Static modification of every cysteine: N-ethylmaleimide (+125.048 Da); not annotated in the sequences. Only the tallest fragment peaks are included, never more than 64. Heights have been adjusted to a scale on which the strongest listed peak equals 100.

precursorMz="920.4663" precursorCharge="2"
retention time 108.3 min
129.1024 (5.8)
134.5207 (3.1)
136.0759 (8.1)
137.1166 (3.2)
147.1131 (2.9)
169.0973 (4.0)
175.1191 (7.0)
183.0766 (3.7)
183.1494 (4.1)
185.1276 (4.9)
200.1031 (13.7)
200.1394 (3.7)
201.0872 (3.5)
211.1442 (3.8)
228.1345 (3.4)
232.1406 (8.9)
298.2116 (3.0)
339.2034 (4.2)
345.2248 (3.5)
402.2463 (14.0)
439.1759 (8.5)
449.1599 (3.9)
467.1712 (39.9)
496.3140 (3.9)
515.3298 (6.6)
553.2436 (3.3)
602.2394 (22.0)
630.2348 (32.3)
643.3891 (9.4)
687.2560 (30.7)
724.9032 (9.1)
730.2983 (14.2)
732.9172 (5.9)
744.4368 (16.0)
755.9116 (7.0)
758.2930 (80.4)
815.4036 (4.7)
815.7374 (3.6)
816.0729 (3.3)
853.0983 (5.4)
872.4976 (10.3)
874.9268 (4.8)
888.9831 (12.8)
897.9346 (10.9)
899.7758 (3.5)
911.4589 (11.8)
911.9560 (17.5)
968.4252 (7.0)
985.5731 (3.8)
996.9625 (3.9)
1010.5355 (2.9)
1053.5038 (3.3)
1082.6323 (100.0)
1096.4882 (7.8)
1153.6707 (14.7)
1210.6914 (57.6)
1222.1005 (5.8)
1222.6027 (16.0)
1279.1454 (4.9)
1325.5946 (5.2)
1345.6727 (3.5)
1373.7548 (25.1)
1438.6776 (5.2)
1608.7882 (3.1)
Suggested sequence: CTHYGAPLQTGALGLGR
Conf.: firm
Modified residues: only the fixed ones
Monoisotopic mass: 1838.9098 Da
Error: +4.5 ppm
Explained intensity: 80%
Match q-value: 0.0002
Observed mass: 1838.918 Da
Order taken from the database: C1-T2, G11-A12
Ions assigned: 136.0759 = immonium Y, 169.0973 = int(AP), 175.1191 = y1, 183.1494 = int(PL-CO), 185.1276 = int(AL), 211.1442 = int(PL), 228.1345 = int(GLG), 232.1406 = y2, 339.2034 = int(PLQ), 345.2248 = y3, 402.2463 = y4, 439.1759 = a3, 449.1599 = b3-H2O, 467.1712 = b3, 515.3298 = y5, 602.2394 = a4, 630.2348 = b4, 643.3891 = y7, 687.2560 = b5, 730.2983 = a6, 744.4368 = y8, 755.9116 = y15++, 758.2930 = b6, 872.4976 = y9, 911.4589 = prec-H2O++, 911.9560 = prec-NH3++, 968.4252 = b8, 985.5731 = y10, 1082.6323 = y11, 1096.4882 = b9, 1153.6707 = y12, 1210.6914 = y13, 1325.5946 = b12, 1373.7548 = y14, 1438.6776 = b13, 1608.7882 = b15

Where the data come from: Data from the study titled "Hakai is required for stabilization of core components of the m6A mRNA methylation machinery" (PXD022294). The sample was prepared from Drosophila melanogaster. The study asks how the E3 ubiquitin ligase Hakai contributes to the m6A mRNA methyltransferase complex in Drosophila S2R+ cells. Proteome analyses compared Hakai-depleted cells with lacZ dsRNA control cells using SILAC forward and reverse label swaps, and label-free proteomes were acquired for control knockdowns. Conditions of this sample: strain: S2R+; material: cells; silac mix: Hakai knockdown (heavy) vs lacZ control knockdown (light), forward. Proteolytic enzyme: trypsin. Instrument: Q Exactive Plus, HCD.